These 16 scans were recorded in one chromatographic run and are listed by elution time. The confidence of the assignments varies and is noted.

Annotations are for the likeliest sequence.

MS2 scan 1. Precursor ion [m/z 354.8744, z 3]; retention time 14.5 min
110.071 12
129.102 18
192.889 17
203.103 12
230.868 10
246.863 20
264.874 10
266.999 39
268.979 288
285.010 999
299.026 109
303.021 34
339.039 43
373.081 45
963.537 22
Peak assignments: y8 (963.54); imm(H) (110.07)
Likeliest peptide: VPESHRKPL (confidence 40%)

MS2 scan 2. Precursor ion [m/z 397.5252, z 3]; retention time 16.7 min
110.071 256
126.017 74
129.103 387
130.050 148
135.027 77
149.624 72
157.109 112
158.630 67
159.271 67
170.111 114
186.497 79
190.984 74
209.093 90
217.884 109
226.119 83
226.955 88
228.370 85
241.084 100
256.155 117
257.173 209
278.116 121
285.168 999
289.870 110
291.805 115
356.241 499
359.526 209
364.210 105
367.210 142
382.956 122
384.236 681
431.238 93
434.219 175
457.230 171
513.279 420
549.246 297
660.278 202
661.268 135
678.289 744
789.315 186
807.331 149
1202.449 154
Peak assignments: y2 +QM (278.12); y3 +R (434.22); y4 +D (549.25); y5 +E (678.29); y6 +E (807.33); b2 +RQ (285.17); b3 +V (384.24); b4 +E (513.28); b7²⁺ +EDR (457.23); y5-H2O (660.28); y5-NH3 (661.27); y6-H2O (789.32); b3-NH3 (367.21); a2 (257.17); a3 (356.24)
Likeliest peptide: RQVEEDRQM (confidence 99%)
Matched intensity: 62%

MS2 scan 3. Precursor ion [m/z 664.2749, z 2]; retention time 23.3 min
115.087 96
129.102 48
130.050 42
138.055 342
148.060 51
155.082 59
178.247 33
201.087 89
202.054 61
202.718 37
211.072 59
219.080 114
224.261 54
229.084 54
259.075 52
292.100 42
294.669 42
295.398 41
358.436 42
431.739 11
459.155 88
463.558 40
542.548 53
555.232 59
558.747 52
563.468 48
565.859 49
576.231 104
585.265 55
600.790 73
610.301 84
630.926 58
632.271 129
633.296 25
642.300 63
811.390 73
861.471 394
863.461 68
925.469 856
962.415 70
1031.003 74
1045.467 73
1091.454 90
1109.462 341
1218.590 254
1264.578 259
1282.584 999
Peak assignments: nothing assigned
Likeliest peptide: unknown

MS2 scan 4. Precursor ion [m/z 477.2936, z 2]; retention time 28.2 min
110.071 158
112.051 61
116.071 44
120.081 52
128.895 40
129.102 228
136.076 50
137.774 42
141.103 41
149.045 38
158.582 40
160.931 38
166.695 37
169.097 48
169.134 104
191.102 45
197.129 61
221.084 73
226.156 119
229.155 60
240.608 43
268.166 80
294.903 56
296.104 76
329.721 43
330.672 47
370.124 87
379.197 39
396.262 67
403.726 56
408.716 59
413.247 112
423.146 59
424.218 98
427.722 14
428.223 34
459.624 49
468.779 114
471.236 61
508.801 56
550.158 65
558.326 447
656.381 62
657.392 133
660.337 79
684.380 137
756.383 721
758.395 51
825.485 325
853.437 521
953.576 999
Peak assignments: y5 (558.33); y6 +V (657.39); y8 +PA (825.49); y8²⁺ (413.25); b2 +KP (226.16); b4 +AV (396.26); parent-NH3²⁺ (468.78); parent (953.58); int. PAV (268.17)
Likeliest peptide: KPAVPKNSL (confidence 80%)

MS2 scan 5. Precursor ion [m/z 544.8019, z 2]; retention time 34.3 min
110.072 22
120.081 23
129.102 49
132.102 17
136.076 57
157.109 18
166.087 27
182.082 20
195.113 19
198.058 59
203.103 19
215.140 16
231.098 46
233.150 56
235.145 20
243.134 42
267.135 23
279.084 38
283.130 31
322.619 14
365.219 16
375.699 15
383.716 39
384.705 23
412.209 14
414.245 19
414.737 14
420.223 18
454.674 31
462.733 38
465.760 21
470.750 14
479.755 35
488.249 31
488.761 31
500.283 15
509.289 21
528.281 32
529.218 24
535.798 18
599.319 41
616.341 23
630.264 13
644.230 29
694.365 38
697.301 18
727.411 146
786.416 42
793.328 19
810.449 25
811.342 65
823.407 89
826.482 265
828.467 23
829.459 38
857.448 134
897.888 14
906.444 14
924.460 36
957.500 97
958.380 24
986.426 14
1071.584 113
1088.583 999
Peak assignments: y1 +L (132.10); b4 (528.28); b5 +A (599.32); b6 +K (727.41); b7 +T (828.47); b7²⁺ (414.74); b8 +E (957.50); y2-H2O (243.13); b7-H2O (810.45); b8-NH3²⁺ (470.75); a4 (500.28); parent-H2O²⁺ (535.80)
Likeliest peptide: RLEEAKTEL (confidence 85%)
Matched intensity: 14%
Probable co-eluting peptide: MM(ox)NGGHYTY, 2+, precursor 545.21. Ions: y1 (182.08); b2 (279.08); y2 (283.13); b6 (644.23); y6 (697.30); y7 (811.34); y8 (958.38)

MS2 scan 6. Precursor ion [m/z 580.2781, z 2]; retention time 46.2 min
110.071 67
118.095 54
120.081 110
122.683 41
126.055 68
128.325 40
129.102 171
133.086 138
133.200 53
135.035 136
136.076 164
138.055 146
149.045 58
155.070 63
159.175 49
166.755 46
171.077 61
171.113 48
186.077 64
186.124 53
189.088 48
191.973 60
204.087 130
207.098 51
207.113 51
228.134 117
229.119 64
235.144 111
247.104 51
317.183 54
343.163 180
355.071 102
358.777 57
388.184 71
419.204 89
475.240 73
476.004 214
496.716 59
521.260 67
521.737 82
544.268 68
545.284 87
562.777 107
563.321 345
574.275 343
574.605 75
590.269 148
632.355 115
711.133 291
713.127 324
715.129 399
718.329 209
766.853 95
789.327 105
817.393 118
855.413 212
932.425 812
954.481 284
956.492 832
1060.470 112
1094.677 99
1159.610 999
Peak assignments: y5 (590.27); y6 +Q (718.33); y7 +V (817.39); y8 +D (932.43); b2 +VQ (228.13); b3 +D (343.16); y9-H2O²⁺ (521.74)
Likeliest peptide: VQDVQGDGRW (confidence 95%)
Matched intensity: 17%

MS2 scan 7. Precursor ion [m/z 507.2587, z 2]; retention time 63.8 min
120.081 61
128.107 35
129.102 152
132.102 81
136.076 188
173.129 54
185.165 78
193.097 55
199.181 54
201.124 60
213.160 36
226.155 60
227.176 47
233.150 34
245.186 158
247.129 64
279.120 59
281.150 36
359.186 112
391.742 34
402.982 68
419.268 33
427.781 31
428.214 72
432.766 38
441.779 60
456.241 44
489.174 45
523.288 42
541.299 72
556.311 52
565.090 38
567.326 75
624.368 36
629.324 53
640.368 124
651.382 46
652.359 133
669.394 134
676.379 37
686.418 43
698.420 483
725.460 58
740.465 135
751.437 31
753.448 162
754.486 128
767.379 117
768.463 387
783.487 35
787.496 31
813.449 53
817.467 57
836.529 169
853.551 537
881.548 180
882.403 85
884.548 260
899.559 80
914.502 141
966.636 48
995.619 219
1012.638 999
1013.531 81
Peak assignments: y1 +L (132.10); y2 +D (247.13); b3 +RMA (359.19); b4 +P (456.24); b6 +PV (652.36); b7 +D (767.38); a6 (624.37)
Likeliest peptide: RMAPPVDDL (confidence 80%)
Probable co-eluting peptide: KPDSKIVLL, 2+, precursor 506.82. Ions: b2 (226.16); y2 (245.19); b4 (428.21); b5 (556.31); b6 (669.39); b7 (768.46); y7 (787.50); b8 (881.55); y8 (884.55)

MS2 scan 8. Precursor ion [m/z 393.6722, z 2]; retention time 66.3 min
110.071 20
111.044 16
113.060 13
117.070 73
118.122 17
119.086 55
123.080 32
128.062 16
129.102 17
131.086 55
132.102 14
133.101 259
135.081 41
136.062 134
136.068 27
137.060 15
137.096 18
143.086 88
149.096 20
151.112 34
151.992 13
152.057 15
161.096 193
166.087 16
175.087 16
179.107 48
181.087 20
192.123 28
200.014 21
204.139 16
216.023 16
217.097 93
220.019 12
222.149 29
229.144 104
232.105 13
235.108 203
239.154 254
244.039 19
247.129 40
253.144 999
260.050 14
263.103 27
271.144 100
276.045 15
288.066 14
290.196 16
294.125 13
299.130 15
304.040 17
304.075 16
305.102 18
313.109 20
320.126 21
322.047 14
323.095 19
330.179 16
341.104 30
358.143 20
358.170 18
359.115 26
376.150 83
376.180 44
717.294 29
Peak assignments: nothing assigned
Likeliest peptide: unassigned

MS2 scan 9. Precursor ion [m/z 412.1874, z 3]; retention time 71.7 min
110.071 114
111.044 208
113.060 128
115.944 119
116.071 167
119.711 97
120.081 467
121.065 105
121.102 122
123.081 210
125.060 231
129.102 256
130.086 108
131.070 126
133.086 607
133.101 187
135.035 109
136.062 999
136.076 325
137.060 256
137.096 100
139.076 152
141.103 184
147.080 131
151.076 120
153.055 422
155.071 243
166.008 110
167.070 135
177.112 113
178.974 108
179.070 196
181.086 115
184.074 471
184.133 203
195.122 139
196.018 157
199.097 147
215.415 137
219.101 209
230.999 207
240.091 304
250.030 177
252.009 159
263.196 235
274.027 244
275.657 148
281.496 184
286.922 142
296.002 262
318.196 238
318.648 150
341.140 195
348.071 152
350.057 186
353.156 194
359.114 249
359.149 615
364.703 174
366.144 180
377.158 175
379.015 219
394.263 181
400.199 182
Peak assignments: nothing assigned
Likeliest peptide: no reliable match

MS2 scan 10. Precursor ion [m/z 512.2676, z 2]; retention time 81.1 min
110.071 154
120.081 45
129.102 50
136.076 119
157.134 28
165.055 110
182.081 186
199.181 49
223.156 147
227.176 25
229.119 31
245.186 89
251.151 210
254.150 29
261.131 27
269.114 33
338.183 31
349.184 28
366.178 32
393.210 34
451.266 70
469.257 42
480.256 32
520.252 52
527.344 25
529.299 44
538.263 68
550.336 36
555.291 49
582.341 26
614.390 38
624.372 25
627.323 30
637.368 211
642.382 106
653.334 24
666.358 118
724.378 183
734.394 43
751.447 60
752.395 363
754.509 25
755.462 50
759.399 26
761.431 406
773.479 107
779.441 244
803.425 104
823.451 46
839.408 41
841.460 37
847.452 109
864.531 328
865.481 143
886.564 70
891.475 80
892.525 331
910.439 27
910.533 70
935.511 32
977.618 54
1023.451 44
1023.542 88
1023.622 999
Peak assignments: y4 (480.26); y5 +F (627.32); y6 +P (724.38); y7 +D (839.41); y8 +A (910.44); b7 (847.45); a2 (157.13); imm(F) (120.08)
Likeliest peptide: IADPFFRSA (confidence 90%)
Matched intensity: 8%
Probable co-eluting peptide: HLDATKLLL, 2+, precursor 512.31. Ions: y2 (245.19); b2 (251.15); b3 (366.18); b5 (538.26); b6 (666.36); y7 (773.48); b7 (779.44); y8 (886.56); b8 (892.53)

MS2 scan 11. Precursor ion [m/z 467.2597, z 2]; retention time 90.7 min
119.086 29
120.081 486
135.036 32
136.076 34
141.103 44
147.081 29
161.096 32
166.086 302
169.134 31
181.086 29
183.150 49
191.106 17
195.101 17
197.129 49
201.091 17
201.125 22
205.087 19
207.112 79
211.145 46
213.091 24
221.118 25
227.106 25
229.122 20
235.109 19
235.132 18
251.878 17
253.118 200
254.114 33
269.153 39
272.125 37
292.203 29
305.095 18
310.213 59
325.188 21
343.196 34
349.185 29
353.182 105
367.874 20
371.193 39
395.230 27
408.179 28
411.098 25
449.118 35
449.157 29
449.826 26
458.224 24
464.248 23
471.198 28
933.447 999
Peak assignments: nothing assigned
Likeliest peptide: none found

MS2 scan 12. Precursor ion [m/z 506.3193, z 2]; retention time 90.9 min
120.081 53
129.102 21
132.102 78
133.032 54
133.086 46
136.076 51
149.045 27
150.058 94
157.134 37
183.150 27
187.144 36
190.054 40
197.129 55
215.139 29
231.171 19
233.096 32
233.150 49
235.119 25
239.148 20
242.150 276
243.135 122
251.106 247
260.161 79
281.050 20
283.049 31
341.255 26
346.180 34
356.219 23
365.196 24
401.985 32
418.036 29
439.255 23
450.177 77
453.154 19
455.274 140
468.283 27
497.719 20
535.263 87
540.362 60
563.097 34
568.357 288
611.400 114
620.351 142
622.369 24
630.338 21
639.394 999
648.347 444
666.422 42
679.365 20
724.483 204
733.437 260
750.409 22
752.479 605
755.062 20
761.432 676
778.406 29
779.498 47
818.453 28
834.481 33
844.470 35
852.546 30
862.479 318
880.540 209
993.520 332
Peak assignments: y1 +L (132.10); y2 +Q (260.16); b4 (455.27); b5 +L (568.36); b6 +A (639.39); b7 +L (752.48); b8 +Q (880.54); y2-H2O (242.15); y2-NH3 (243.14); y3-NH3 (356.22); b6-NH3 (622.37); a5 (540.36); a6 (611.40); a7 (724.48); a8 (852.55)
Likeliest peptide: RQGILALQL (confidence 50%); else RAINIALQL (confidence 35%)
More than one sequence is compatible with the scan.

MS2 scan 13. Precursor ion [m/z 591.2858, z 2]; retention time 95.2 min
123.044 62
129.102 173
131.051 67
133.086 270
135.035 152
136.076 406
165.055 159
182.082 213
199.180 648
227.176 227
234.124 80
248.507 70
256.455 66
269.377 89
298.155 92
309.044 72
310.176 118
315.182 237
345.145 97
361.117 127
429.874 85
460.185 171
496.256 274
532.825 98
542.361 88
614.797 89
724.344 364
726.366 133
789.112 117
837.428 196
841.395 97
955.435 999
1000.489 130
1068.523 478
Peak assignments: y1 +Y (182.08); y2 +Y (345.15); b6 (724.34); b7 +L (837.43); b8 +Y (1000.49); imm(Y) (136.08)
Likeliest peptide: LTGWEHLYY (confidence 60%); else SWHEALLYY (confidence 20%)
More than one sequence is compatible with the scan.
Probable co-eluting peptide: ILNDMVWKY, 2+, precursor 591.31. Ions: b2 (227.18); y2 (310.18); y3 (496.26); y5 (726.37); y6 (841.40); y7 (955.44); y8 (1068.52)

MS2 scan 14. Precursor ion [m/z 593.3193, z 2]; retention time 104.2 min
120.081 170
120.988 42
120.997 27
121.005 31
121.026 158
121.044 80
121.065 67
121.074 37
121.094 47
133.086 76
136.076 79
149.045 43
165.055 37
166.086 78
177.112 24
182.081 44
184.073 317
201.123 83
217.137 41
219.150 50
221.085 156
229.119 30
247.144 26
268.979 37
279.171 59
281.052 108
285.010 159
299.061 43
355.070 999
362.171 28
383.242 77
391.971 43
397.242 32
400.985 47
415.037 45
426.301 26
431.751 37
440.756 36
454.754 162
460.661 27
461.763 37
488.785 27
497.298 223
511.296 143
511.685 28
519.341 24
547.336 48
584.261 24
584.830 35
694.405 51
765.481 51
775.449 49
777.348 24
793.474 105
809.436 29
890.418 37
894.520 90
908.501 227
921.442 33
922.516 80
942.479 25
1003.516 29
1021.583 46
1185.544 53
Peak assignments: nothing assigned
Likeliest peptide: no confident match
Part of the spectrum fits: RYKVFVDLF, 2+, precursor 593.84. Ions: y1 (166.09); y2 (279.17); b4 (547.34); b5 (694.41); b6 (793.47); b7 (908.50); b8 (1021.58)

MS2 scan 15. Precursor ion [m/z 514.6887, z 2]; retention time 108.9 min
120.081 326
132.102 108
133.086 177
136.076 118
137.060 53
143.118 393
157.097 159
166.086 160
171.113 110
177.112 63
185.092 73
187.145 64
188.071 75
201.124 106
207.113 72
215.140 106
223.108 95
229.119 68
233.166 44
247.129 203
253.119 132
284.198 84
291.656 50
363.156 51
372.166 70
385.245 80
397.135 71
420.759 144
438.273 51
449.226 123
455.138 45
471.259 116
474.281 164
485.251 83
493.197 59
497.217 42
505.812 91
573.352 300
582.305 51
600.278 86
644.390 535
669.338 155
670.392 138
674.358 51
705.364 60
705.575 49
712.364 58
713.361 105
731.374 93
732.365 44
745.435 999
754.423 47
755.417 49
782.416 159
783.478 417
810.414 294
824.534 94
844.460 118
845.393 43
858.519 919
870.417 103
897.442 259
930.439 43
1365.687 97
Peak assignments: nothing assigned
Likeliest peptide: not identified
Part of the spectrum fits: SPISHFLDL, 2+, precursor 514.77. Ions: y1 (132.10); b2 (185.09); y2 (247.13); b6 (669.34); y6 (731.37); b7 (782.42); y7 (844.46); b8 (897.44)

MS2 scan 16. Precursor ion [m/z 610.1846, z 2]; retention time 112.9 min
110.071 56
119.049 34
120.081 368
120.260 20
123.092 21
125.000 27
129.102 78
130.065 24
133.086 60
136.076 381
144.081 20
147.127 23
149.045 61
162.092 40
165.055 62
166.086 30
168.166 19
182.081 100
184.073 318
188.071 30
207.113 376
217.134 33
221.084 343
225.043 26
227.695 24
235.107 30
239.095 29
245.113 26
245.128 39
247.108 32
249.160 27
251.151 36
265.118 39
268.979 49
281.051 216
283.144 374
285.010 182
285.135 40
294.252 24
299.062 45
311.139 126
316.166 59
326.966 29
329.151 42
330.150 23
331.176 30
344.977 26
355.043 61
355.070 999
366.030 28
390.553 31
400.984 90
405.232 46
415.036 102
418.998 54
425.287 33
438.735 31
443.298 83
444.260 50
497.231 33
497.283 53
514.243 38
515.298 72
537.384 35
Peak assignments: nothing assigned
Likeliest peptide: unknown

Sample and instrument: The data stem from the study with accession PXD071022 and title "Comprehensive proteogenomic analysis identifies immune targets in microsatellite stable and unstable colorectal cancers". The material is from Homo sapiens. Conditions of this sample: material: primary tumor tissue (colon); clinical group: mucinous adenocarcinoma; extract: HLA class I peptides (W6/32 immunoprecipitation). Proteolytic digestion was not part of the sample preparation. MS used: Orbitrap Ascend.